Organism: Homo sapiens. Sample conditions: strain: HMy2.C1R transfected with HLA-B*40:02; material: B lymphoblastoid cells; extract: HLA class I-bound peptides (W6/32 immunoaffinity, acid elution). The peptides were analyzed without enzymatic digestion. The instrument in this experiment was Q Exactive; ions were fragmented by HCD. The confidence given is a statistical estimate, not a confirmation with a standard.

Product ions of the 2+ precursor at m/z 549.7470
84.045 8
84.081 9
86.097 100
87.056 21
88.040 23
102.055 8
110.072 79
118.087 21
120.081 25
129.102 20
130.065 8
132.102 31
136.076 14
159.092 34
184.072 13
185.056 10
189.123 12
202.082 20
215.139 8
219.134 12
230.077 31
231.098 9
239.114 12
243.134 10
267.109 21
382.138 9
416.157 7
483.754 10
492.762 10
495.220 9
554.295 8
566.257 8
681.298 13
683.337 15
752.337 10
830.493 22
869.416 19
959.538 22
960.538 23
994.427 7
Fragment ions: 118.087 -> y1, 189.123 -> y2, 554.295 -> y5, 683.337 -> y6, 869.416 -> y7, 230.077 -> b2, 416.157 -> b3, 87.056 -> a1, 202.082 -> a2, 382.138 -> int. EDH, 495.220 -> int. EDHL, 84.045 -> imm E-H2O, 86.097 -> imm L/I, 88.040 -> imm D, 102.055 -> imm E, 110.072 -> imm H, 159.092 -> imm W
Likeliest peptide: NDWEDHLAV
Estimated probability: 0.99
Calculated mass: 1097.4778 Da | Mass error: +1.5 ppm | Intensity explained: 56% | Measured neutral mass: 1097.479 Da | Residues whose order the peaks leave open: N1-D2, D5-L7